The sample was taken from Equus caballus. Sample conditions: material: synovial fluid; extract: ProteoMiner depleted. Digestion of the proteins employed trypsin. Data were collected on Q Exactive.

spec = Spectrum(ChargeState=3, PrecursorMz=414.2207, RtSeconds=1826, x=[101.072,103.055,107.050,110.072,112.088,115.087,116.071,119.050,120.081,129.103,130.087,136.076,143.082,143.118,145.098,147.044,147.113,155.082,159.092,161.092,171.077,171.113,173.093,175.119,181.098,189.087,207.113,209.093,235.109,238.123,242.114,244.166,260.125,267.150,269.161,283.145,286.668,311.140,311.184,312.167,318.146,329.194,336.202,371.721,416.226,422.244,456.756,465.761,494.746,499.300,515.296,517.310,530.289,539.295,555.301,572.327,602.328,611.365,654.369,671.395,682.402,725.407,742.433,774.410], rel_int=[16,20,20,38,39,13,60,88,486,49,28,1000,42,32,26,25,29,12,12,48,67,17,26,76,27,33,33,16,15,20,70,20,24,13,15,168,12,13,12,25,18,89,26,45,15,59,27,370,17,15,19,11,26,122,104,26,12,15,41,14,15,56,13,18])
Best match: YFSTAVSRPGR (99%)
Mods: none
Elemental formula: C55H85N17O16
Theoretical neutral mass: 1239.6360 Da
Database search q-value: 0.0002
Measured neutral mass: 1239.640 Da
Order not shown by the fragments: S7-R8, P9-G10
Fragment ions:
- imm Y, 136.076
- imm F, 120.081
- y9(2+), 465.761
- a2, 283.145
- y10(2+), 539.295
- y5-NH3, 555.301
- y3, 329.194
- y1, 175.119
- int STA-H2O, 242.114
- int ST-H2O, 171.077
- y8(2+), 422.244
- y7-NH3, 725.407
- int ST-CO, 161.092
- y7(2+), 371.721
- y6-NH3, 654.369
- imm R-NH3, 112.088
- int ST, 189.087
- int FS-CO, 207.113
- int AV-CO, 143.118
- y9-H2O(2+), 456.756
- int TA-CO, 145.098
- int TA, 173.093
- y5, 572.327
- y6(2+), 336.202
- y10-H2O(2+), 530.289
- y3-NH3, 312.167
- int STA, 260.125
- int AV, 171.113
- int FS, 235.109
- y6, 671.395
- b2, 311.140
- y7, 742.433
- y3-H2O, 311.184
- int PG, 155.082
- y5(2+), 286.668